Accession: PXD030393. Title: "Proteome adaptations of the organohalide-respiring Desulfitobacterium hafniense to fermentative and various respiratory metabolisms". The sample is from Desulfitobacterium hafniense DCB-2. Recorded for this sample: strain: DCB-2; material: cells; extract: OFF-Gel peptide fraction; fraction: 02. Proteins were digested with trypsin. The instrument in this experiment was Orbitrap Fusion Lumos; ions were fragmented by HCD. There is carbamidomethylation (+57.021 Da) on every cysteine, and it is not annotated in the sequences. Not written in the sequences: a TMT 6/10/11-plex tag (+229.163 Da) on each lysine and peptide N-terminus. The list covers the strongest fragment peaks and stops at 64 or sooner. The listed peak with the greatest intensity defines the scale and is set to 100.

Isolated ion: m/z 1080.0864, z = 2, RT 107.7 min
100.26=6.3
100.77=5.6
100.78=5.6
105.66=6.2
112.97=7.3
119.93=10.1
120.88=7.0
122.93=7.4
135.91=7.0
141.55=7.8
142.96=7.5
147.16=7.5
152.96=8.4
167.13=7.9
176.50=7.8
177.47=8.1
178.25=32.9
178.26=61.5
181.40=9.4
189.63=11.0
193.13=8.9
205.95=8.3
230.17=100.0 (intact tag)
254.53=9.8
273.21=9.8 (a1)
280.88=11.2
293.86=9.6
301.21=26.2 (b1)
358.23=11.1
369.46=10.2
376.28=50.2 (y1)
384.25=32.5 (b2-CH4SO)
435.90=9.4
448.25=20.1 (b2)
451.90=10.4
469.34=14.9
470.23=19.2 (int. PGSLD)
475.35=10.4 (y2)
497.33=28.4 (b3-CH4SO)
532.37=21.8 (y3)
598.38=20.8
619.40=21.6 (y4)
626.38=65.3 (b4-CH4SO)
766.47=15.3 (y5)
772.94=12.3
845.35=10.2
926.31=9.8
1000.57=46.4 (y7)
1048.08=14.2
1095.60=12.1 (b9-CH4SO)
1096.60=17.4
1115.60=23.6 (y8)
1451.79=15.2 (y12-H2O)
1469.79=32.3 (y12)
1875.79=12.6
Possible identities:
#1 AM[Oxidation]LEPGSLDFSFSGVK	99%
Formula: C92[13C]8H157N19[15N]2O29S
Calculated monoisotopic mass: 2158.1386 Da
Precursor error: +9.1 ppm
Explained intensity: 56%
Cleavages seen: 10 of 15
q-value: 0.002
Source protein: tRNA N6-adenosine threonylcarbamoyltransferase (tsaD, Q24QC9)
Location: 207-222
Observed mass: 2158.158 Da
Order not shown by the fragments: L3-E4, P5-L8, F10-S11